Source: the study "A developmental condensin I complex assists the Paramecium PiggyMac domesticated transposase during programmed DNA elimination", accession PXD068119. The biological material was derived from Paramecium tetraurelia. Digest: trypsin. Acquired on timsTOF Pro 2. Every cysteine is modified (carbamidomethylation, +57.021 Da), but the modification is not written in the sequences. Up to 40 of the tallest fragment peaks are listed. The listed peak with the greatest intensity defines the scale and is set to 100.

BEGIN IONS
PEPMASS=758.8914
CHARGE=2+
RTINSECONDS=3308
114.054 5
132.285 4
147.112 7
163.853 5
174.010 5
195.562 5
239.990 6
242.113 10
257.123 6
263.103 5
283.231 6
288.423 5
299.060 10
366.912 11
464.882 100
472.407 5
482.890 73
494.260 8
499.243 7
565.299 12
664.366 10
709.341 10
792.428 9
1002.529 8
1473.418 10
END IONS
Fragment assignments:
114.054 → b1
147.112 → y1
242.113 → b2
494.260 → y4
565.299 → y5
664.366 → y6
792.428 → y7
1002.529 → y9-NH3
Sequences that fit:
1. (ac)-AQQQQVQVAAEFK: 0.99
Modified residues: acetylation on the N-terminus
Precursor mass error: +0.1 ppm
Bond coverage: 7 of 12
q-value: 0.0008
From protein: GTP-binding nuclear protein (ran_A14, Q3SDI8)
Organism: Paramecium tetraurelia
Order not shown by the fragments: Q3-V6, A10-F12